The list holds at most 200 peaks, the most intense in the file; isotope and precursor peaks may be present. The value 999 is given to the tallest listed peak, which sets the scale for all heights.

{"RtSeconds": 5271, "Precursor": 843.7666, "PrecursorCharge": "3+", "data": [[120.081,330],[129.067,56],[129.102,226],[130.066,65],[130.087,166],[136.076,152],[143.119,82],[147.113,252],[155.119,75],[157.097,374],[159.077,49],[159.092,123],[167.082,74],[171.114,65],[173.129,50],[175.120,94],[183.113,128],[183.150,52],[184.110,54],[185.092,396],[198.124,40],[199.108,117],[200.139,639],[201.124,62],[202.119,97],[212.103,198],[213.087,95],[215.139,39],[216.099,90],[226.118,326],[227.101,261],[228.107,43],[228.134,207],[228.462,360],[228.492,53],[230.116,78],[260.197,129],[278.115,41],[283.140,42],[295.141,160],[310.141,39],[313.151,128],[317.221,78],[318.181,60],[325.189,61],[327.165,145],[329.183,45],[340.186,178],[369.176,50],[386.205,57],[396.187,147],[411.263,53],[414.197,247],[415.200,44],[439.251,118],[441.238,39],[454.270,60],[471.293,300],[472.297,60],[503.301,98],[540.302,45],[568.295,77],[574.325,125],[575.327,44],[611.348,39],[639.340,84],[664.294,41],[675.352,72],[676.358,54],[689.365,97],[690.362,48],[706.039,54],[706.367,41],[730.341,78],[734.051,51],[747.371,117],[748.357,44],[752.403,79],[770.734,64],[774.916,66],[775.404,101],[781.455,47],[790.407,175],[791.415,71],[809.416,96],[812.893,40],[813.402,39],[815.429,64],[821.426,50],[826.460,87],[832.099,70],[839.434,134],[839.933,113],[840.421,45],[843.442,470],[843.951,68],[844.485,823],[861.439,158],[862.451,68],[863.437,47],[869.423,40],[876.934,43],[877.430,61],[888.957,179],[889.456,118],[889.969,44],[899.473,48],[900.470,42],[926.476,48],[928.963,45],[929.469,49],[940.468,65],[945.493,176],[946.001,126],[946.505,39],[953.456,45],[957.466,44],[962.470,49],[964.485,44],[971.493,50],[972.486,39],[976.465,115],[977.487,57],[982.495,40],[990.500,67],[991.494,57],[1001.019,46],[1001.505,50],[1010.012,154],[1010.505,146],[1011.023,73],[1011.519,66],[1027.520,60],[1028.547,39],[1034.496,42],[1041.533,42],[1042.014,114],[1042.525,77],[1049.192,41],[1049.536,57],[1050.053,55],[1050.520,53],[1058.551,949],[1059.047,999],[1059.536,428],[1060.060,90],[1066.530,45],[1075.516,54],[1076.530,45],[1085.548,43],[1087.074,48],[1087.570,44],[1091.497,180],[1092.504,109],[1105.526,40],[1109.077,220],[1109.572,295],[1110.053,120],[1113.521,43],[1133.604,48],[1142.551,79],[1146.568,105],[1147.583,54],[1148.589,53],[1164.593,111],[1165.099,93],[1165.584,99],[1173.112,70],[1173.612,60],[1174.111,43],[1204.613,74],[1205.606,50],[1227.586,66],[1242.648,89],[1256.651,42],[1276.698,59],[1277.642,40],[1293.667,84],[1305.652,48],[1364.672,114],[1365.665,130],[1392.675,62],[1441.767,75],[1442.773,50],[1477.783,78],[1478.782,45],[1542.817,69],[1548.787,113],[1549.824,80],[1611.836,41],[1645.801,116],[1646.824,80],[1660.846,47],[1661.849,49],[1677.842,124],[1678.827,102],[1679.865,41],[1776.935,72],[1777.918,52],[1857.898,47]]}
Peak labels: [(120.081, "imm F"), (129.102, "y1-H2O"), (130.087, "y1-NH3"), (147.113, "y1"), (157.097, "a2"), (159.092, "imm W"), (167.082, "b2-H2O"), (171.114, "internal TP-CO"), (184.110, "internal PN-CO"), (185.092, "b2"), (198.124, "internal PQ-CO"), (199.108, "internal TP"), (200.139, "internal NL-CO"), (202.119, "internal QT-CO"), (212.103, "internal PN"), (226.118, "internal PQ"), (227.101, "internal PE"), (228.107, "internal PE iso1"), (228.134, "internal NL"), (230.116, "internal QT"), (260.197, "y2"), (295.141, "b3-H2O"), (313.151, "b3"), (325.189, "internal PNL"), (327.165, "internal PQT"), (340.186, "internal PEL"), (386.205, "a4"), (396.187, "b4-H2O"), (414.197, "b4"), (415.200, "b4 iso1"), (441.238, "internal TPEL"), (454.270, "y4-NH3"), (471.293, "y4"), (472.297, "y4 iso1"), (568.295, "internal PELVE"), (675.352, "y6"), (676.358, "y6 iso1"), (774.916, "y13 2+"), (839.434, "y14 2+"), (839.933, "y14 2+ iso1"), (861.439, "y7"), (888.957, "y15 2+"), (889.456, "y15 2+ iso1"), (945.493, "y16 2+"), (946.001, "y16 2+ iso1"), (946.505, "y16 2+ iso2"), (1001.019, "y17-H2O 2+"), (1001.505, "y17-NH3 2+"), (1010.012, "y17 2+"), (1010.505, "y17 2+ iso1"), (1034.496, "b10-H2O"), (1050.053, "y18-NH3 2+"), (1058.551, "y18 2+"), (1059.047, "y18 2+ iso1"), (1109.077, "y19 2+"), (1109.572, "y19 2+ iso1"), (1146.568, "y9"), (1164.593, "y20-NH3 2+"), (1165.099, "y20-NH3 2+ iso1"), (1173.112, "y20 2+"), (1173.612, "y20 2+ iso1"), (1174.111, "y20 2+ iso2"), (1293.667, "y10"), (1364.672, "y11"), (1365.665, "y11 iso1"), (1477.783, "y12"), (1478.782, "y12 iso1"), (1548.787, "y13"), (1660.846, "y14-NH3"), (1661.849, "y14-NH3 iso1"), (1677.842, "y14"), (1776.935, "y15")]
Match: SPQTPELVEALAFREWTCPNLK 99%
Modifications: none
Elemental formula: C114H177N29O34S
Calculated monoisotopic mass: 2528.2733 Da
Mass error: +1.8 ppm
Share of listed intensity explained: 53%
Backbone bonds with an ion: 17 of 21
Protein: Constitutive coactivator of PPAR-gamma-like protein 1 (FAM120A, Q9NZB2)
Position in protein: 652-673
Precursor neutral mass: 2528.278 Da
Residues whose order the peaks leave open: S1-P2, R14-E15, T17-C18, P19-N20

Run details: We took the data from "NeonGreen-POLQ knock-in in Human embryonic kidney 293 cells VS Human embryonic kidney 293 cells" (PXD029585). Sample origin: Homo sapiens. Peptides were generated by digestion with trypsin. Which instrument and fragmentation? Orbitrap Exploris 480 and HCD.